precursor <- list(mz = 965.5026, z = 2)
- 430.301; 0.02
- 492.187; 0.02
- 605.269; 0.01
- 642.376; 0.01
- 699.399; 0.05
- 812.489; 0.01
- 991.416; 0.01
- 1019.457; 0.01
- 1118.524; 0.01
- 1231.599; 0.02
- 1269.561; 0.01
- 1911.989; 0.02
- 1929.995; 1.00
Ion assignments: 430.301 y4 | 642.376 y6 | 699.399 y7 | 812.489 y8 | 1019.457 b8 | 1118.524 b9 | 1231.599 b10 | 1929.995 p
Peptide call: M(ox)LNYIEQE(-h2o)VIGPDGLIK
Chance of being right: 0.20
Lower-ranked matches: M(ox)LNYIE(-h2o)QEVIGPDGLIK, 0.20; anything else, 0.60

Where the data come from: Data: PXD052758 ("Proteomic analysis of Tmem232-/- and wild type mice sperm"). The origin of the sample is Mus musculus. Sample conditions: material: sperm from caudal epididymis; time: 8 weeks old; multiplexed genotypes: Tmem232 knockout and wild type. Digestion enzyme: trypsin. Recorded on timsTOF Pro. Processing: isotope clusters collapsed and converted to charge 1; other peaks left as measured.